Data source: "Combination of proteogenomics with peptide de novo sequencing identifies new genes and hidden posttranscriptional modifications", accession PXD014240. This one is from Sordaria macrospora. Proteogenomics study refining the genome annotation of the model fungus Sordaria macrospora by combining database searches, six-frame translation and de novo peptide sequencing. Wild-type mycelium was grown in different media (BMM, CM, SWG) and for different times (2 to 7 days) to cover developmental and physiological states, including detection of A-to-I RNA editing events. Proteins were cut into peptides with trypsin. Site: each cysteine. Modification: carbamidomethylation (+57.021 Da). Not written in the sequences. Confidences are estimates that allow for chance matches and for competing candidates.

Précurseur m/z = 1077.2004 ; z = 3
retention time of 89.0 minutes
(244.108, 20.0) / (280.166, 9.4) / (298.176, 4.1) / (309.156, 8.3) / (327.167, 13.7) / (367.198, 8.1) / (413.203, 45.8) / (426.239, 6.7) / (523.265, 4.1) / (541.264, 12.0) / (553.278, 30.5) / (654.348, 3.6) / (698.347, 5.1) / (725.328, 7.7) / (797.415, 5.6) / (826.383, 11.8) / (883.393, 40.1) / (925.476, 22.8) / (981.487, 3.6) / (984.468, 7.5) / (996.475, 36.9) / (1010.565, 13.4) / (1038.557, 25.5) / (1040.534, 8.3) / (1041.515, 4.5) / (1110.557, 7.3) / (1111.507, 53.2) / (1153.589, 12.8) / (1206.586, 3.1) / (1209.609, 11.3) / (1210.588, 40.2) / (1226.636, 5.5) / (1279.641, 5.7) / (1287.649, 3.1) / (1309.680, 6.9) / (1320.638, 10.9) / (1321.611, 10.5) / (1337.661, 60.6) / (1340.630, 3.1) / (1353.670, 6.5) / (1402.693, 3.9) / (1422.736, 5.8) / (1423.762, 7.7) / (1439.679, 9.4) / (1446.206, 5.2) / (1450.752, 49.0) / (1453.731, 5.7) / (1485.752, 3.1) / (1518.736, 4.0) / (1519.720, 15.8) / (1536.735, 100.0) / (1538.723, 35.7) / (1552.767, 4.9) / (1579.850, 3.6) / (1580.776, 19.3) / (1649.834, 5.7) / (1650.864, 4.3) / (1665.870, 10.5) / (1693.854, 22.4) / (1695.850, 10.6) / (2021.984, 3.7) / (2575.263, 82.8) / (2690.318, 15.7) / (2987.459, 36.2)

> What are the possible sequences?
1) GWPSIDPSLRDEVQIPTQVDLGTGDWGYK - high

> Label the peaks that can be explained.
244.11 -> b2, 280.17 -> int. PSI-H2O, 298.18 -> int. PSI, 309.16 -> int. PTQ-H2O, 327.17 -> int. PTQ, 367.20 -> y3, 413.20 -> int. PSID, 523.27 -> b5-H2O, 541.26 -> int. PTQVD, 553.28 -> y4, 654.35 -> int. PTQVDL, 698.35 -> int. PSLRDE, 725.33 -> y6, 826.38 -> y7, 883.39 -> y8, 996.48 -> y9, 1111.51 -> y10, 1206.59 -> b11-H2O, 1210.59 -> y11, 1287.65 -> y23++, 1320.64 -> y12-H2O, 1321.61 -> y12-NH3, 1439.68 -> y13, 1518.74 -> y14-H2O, 1519.72 -> y14-NH3, 1536.74 -> y14, 1580.78 -> b14, 1649.83 -> y15, 1665.87 -> a15, 1693.85 -> b15

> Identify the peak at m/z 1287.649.
m/z 1287.649 represents y23++, namely the last 23 residues (PSLRDEVQIPTQVDLGTGDWGYK), charge 2+.

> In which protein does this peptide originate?
Actin-like ATPase domain-containing protein (SMACR_05288, A0A8S8ZKZ6), residues 101 to 129.